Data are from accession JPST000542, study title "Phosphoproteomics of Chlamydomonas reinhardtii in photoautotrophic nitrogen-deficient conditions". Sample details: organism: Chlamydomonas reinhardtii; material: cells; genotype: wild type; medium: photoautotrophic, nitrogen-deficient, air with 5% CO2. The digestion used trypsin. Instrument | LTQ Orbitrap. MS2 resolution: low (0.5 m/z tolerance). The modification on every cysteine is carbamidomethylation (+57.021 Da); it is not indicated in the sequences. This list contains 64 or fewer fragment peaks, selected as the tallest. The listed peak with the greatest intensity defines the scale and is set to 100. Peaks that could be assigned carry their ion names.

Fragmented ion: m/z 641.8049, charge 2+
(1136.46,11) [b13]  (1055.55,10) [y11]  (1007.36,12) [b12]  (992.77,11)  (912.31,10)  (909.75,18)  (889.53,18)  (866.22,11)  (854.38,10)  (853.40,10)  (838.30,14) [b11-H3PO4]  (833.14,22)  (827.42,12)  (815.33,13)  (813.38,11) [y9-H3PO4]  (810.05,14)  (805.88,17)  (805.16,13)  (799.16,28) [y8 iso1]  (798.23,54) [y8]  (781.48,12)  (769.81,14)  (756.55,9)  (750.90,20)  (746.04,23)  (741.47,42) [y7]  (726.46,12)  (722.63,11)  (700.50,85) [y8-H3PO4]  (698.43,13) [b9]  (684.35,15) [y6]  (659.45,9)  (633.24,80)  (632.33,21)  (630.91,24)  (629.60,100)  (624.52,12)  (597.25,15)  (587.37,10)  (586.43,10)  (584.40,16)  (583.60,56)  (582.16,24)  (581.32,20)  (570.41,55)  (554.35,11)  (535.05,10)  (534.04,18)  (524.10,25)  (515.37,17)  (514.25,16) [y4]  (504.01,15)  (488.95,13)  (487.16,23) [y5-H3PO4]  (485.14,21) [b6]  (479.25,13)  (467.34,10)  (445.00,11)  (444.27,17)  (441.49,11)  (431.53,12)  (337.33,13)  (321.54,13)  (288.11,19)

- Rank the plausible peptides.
  VGAGSLGGVAS(ph)AEK (confidence 99%)